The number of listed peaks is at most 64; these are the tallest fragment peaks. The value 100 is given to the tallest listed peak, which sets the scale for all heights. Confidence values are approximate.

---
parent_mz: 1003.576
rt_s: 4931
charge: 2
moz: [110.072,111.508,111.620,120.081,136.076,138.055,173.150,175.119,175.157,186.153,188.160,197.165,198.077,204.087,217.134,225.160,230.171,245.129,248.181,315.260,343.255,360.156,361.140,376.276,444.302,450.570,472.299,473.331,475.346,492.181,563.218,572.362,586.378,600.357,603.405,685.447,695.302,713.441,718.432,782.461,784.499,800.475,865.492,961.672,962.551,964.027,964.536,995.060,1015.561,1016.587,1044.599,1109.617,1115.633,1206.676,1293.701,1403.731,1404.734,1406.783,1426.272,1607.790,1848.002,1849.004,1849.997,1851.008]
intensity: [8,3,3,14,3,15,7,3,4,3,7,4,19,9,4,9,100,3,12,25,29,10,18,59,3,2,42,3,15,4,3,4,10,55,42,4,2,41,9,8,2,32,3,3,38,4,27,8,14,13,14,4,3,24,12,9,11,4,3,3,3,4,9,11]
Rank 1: [TMT6plex]-IEQLSPFPFDQVK[TMT6plex]
Certainty: 0.99
Competing matches: none
Molecular formula: C89[13C]8H150N18[15N]2O25
Cleavages seen: 12 of 12
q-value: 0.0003
Protein match: 2-oxoglutarate dehydrogenase complex component E1 (OGDH, A0A669EFN8)
Residues: 934-946
Stretches of unproven order: none
Annotated peaks:
ion	m/z
immonium F	120.081
internal-PF-CO	217.134
cleaved tag	230.171
internal-PF	245.129
a1	315.260
b1	343.255
internal-PFD	360.156
y1	376.276
a2	444.302
b2	472.299
y2	475.346
a3	572.362
y3-NH3	586.378
b3	600.357
y3	603.405
a4	685.447
b4	713.441
y4	718.432
b5-H2O	782.461
b5	800.475
y5	865.492
y6	962.551
precursor-NH3²⁺	995.060
b7	1044.599
y7	1109.617
y8	1206.676
y9	1293.701
b10	1403.731
b10 13C	1404.734
y10	1406.783

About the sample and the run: In terms of species, the sample is from Oreochromis niloticus niloticus. Proteolysis was carried out with trypsin. Run on Q Exactive, fragmented with HCD.